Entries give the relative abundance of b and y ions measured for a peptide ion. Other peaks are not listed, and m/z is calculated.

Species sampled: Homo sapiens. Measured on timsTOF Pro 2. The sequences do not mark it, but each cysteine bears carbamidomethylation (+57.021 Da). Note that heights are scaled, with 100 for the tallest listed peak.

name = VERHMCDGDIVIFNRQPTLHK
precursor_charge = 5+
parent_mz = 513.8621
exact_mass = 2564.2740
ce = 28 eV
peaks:
(284.172,32%) (y2)
(327.163,17%) (b5++)
(407.178,32%) (b6++)
(464.692,28%) (b7++)
(493.203,37%) (b8++)
(497.283,30%) (y8++)
(498.303,29%) (y4)
(522.278,26%) (b4)
(550.716,100%) (b9++)
(570.817,74%) (y9++)
(595.356,18%) (y5)
(607.258,33%) (b10++)
(627.359,34%) (y10++)
(653.319,17%) (b5)
(656.792,29%) (b11++)
(676.893,23%) (y11++)
(713.334,9%) (b12++)
(928.376,20%) (b7)
(985.398,10%) (b8)
(993.559,9%) (y8)
(1100.425,29%) (b9)
(1140.627,21%) (y9)
(1213.509,12%) (b10)

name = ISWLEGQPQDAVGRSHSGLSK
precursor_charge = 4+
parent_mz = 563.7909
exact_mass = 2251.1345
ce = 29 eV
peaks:
(358.190,35%) (y7++)
(387.203,35%) (b3)
(436.241,6%) (y8++)
(464.752,39%) (y9++)
(491.282,35%) (y5)
(500.287,26%) (b4)
(514.286,47%) (y10++)
(549.804,56%) (y11++)
(607.318,78%) (y12++)
(628.341,34%) (y6)
(629.329,30%) (b5)
(671.347,7%) (y13++)
(686.351,30%) (b6)
(715.373,31%) (y7)
(719.873,100%) (y14++)
(769.392,12%) (b14++)
(812.414,45%) (y16++)
(812.908,43%) (b15++)
(814.409,8%) (b7)
(876.935,32%) (y17++)
(928.496,19%) (y9)
(933.477,32%) (y18++)
(1098.601,10%) (y11)
(1341.687,15%) (y13)

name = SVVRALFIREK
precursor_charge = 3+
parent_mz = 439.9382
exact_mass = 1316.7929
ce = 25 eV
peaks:
(286.176,50%) (b3)
(346.708,100%) (y5++)
(432.257,54%) (y3)
(442.277,31%) (b4)
(513.314,31%) (b5)
(545.341,23%) (y4)
(566.353,63%) (y9++)
(586.351,38%) (b10++)
(615.888,77%) (y10++)
(626.398,33%) (b6)
(692.409,53%) (y5)
(773.467,31%) (b7)
(876.530,31%) (y7)

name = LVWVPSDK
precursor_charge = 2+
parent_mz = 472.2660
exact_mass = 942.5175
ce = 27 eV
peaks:
(213.160,9%) (b2)
(262.140,5%) (y2)
(349.172,15%) (y3)
(399.239,6%) (b3)
(446.225,100%) (y4)
(498.307,4%) (b4)
(545.293,27%) (y5)
(731.372,77%) (y6)
(830.441,13%) (y7)

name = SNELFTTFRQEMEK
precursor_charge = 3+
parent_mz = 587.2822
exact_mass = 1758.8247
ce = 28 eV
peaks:
(331.125,69%) (b3)
(407.196,36%) (y3)
(484.237,40%) (y7++)
(536.238,32%) (y4)
(585.285,70%) (y9++)
(658.819,100%) (y10++)
(664.297,18%) (y5)
(715.361,72%) (y11++)
(779.882,37%) (y12++)
(836.904,35%) (y13++)
(940.441,15%) (b8)
(1169.562,8%) (y9)

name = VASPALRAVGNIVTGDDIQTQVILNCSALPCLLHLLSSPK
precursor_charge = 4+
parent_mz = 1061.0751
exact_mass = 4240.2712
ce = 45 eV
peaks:
(258.145,43%) (b3)
(531.314,43%) (y5)
(575.341,100%) (b12++)
(632.858,50%) (y11++)
(689.400,62%) (y12++)
(695.420,37%) (b7)
(761.423,48%) (b16++)
(781.457,35%) (y7)
(875.478,67%) (b18++)
(939.508,11%) (b19++)
(990.031,60%) (b20++)
(1018.555,46%) (y18++)
(1036.590,17%) (b11)
(1068.089,61%) (y19++)
(1103.595,38%) (b22++)
(1132.119,28%) (y20++)
(1149.674,36%) (b12)
(1182.643,51%) (y21++)
(1246.672,48%) (y22++)
(1248.742,40%) (b13)
(1264.708,15%) (y11)
(1377.792,26%) (y12)
(1546.810,48%) (y28++)
(1603.352,33%) (y29++)

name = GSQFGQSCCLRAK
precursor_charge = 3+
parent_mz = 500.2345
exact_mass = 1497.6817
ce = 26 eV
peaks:
(218.150,38%) (y2)
(273.119,34%) (b3)
(374.251,34%) (y3)
(404.202,23%) (y6++)
(447.718,39%) (y7++)
(477.209,39%) (b5)
(487.335,22%) (y4)
(511.747,47%) (y8++)
(540.258,100%) (y9++)
(613.792,59%) (y10++)
(647.366,32%) (y5)
(677.821,70%) (y11++)
(807.396,32%) (y6)
(894.428,15%) (y7)
(1079.508,31%) (y9)